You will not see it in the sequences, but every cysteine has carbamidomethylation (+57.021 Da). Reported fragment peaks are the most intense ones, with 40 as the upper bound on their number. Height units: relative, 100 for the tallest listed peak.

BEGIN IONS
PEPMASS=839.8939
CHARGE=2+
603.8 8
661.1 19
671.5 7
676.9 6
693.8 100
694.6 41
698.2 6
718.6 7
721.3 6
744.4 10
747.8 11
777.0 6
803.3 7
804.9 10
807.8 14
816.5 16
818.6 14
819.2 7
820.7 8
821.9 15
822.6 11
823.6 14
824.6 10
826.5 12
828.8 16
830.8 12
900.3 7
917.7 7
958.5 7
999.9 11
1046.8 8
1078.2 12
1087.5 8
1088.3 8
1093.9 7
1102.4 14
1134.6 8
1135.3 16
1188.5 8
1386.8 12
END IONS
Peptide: YEPTTSPANLEN(deam)DVK 50% or YEPTTSPAN(deam)LENDVK 10%
Fragment annotation under the best match: 718.6 is y6, 1087.5 is y10, 1188.5 is y11, 1386.8 is y13, 693.8 is y13++, 830.8 is precursor-H2O++

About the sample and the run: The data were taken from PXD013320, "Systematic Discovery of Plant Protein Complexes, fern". Sample source (organism): Ceratopteris richardii. Experimental condition: run type: fraction series; material: frond extract; extract: native extract, size exclusion chromatography. Digestion was done with trypsin. Recorded on Orbitrap Fusion. Fragment tolerance: 0.5 m/z.